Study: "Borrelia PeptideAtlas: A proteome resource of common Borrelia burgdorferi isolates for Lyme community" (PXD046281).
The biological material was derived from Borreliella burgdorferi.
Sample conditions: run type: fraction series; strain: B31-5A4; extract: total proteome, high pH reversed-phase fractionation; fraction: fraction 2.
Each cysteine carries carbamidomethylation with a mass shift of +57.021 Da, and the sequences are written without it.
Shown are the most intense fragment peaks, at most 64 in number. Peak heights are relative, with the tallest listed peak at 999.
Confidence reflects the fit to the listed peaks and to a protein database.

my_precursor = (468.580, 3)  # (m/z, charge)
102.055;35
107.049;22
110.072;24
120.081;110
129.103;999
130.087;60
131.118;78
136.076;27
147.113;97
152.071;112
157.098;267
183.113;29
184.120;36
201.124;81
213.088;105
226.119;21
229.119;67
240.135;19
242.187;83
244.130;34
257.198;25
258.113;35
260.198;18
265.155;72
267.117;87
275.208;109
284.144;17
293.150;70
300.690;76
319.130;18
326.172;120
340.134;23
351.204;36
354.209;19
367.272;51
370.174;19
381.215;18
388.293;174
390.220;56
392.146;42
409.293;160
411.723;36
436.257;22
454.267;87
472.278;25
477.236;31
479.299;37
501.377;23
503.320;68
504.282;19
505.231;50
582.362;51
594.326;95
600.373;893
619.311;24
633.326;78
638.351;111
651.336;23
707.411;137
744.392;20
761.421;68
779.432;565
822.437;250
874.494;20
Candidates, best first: unknown
Observed mass: 1402.718 Da